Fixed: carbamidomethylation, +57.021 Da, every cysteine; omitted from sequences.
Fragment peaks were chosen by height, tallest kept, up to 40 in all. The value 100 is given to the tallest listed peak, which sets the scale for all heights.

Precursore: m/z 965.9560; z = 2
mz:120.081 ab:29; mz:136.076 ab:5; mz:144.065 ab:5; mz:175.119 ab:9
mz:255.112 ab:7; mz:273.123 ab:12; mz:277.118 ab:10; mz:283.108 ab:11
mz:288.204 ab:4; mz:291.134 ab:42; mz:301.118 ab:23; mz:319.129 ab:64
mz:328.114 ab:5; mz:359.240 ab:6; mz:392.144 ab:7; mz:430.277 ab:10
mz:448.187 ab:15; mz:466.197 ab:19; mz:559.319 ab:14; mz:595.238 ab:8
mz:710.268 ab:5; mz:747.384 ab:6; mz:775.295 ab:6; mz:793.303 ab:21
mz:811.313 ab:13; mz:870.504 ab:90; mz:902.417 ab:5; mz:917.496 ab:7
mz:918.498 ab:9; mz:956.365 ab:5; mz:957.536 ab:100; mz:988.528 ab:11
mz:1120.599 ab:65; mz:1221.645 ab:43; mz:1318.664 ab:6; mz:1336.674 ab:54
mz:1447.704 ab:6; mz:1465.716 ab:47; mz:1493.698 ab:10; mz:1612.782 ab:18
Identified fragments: 957.536 is y9 | 870.504 is y8 | 1120.599 is y10 | 319.129 is b2 | 1336.674 is y12 | 1465.716 is y13 | 1221.645 is y11 | 291.134 is a2 | 120.081 is imm. F | 301.118 is b2-H2O | 793.303 is b6-H2O | 466.197 is b3 | 1612.782 is y14 | 448.187 is b3-H2O | 559.319 is y5 | 811.313 is b6 | 277.118 is int(FE) | 430.277 is y4 | 175.119 is y1 | 595.238 is b4 | 392.144 is int(FED) | 1447.704 is y13-H2O | 1318.664 is y12-H2O | 359.240 is y3 | 136.076 is imm. Y | 710.268 is b5 | 956.365 is b7-H2O | 144.065 is a1 | 288.204 is y2
Top candidate: [+42.0106]-EFFEDTYSPTIEAALR
Estimated confidence: leaning, 80%
Observed mass: 1929.897 Da

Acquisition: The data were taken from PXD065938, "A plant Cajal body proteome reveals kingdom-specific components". The origin of the sample is Nicotiana benthamiana. Sample details: material: leaf nuclear fractions and isolated Cajal bodies; extract: fluorescence-activated sorted nuclei and particles, crosslink reversed; method: label-free, Orbitrap Exploris 480, top20 HCD; pooled peak list. Digestion: trypsin. These are deconvoluted peaks, so an ion of higher charge, the precursor included, can appear at its 1+ m/z.